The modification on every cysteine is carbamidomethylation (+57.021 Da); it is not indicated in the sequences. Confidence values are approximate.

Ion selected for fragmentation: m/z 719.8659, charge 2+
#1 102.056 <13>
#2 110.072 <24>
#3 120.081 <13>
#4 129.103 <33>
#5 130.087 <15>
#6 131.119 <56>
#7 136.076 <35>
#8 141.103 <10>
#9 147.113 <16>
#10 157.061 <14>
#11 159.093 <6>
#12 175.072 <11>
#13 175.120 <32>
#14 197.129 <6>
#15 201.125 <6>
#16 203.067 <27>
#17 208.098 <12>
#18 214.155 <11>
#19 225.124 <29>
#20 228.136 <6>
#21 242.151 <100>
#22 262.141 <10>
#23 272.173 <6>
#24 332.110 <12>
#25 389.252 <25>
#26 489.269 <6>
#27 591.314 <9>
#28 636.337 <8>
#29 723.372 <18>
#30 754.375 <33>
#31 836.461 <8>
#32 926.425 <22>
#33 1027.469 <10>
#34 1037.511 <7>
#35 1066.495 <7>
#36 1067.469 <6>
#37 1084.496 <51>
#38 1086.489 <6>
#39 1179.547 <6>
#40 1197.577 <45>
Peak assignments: {"y1 +R": 175.120, "y3 +TI": 389.252, "y5 +SD": 591.314, "y6 +Y": 754.375, "y8 +GD": 926.425, "y9 +T": 1027.469, "y10 +G": 1084.496, "y11 +I": 1197.577, "b2 +LQ": 242.151, "y10-NH3": 1067.469, "b2-NH3": 225.124, "a2": 214.155, "Y immonium": 136.076}
Assignment: LQIGTGDYSDTIR (high)
PTMs: none; Chemical formula: C61H99N17O23; Monoisotopic mass: 1437.7100 Da; Mass error: +5.1 ppm; Backbone bonds with an ion: 8 of 12; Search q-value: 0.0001; Protein: Arginine biosynthesis bifunctional protein ArgJ (argJ, Q1PZS8); Protein positions: 382-394; Protein's organism: Kuenenia stuttgartiensis; Order taken from the database: L1-Q2, G6-D7, S9-D10, T11-I12
Likely interfering peptide: SDEANSLSFNLDK (2+), giving y1 147.113, b2 203.067, y2 262.141, b3 332.110, y4 489.269, y5 636.337, y6 723.372

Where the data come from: Species listed for the study: Candidatus Kuenenia stuttgartensis and Candidatus Brocadia sapporoensis. Sample details: material: enrichment culture biomass. Proteins were cut into peptides with trypsin. Spectra from Q Exactive, fragmentation method HCD.